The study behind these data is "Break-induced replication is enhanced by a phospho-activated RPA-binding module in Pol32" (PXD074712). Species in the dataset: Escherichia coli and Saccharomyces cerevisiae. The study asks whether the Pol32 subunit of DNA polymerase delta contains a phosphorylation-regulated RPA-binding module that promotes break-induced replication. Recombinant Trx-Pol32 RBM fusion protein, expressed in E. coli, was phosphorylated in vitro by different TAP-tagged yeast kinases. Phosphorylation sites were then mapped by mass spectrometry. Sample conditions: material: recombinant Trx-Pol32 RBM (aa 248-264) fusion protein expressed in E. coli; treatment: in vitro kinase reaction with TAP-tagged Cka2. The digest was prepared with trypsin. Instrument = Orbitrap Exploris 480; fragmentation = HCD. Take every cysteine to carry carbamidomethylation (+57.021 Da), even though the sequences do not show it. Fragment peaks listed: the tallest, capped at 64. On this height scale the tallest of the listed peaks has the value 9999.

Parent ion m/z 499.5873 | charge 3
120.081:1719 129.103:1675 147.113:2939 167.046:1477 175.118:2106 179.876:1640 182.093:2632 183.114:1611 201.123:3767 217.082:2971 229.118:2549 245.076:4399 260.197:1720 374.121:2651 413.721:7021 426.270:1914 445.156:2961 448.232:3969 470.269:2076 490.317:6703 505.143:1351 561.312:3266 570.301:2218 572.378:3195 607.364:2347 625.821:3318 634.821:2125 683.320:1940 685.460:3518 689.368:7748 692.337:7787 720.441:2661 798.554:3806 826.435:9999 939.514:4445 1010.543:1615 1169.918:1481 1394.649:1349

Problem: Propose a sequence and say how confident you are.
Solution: IDEEALHQIWSR
ID confidence: 99%
Lower-ranked matches: none close

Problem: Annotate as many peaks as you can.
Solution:
| m/z | ion |
|---|---|
| 175.118 | y1 |
| 201.123 | a2 |
| 217.082 | int(DE-CO) |
| 229.118 | b2 |
| 245.076 | int(DE) |
| 374.121 | int(DEE) |
| 413.721 | y6(2+) |
| 445.156 | int(DEEA) |
| 448.232 | y3 |
| 470.269 | y7(2+) |
| 561.312 | y4 |
| 570.301 | y9(2+) |
| 625.821 | y10-H2O(2+) |
| 634.821 | y10(2+) |
| 683.320 | y11-H2O(2+) |
| 689.368 | y5 |
| 692.337 | y11(2+) |
| 826.435 | y6 |
| 939.514 | y7 |
| 1010.543 | y8 |

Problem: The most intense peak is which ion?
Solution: That's y6 at m/z 826.435, in other words the last 6 residues (HQIWSR), charge 1+.

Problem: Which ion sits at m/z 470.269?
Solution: The signal at m/z 470.269 is annotated y7(2+): the last 7 residues (LHQIWSR), charge 2+.

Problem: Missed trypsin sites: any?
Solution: Zero.

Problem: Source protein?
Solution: Bifunctional uridylyltransferase/uridylyl-removing enzyme (glnD, P27249, Escherichia coli), residues 655 to 666.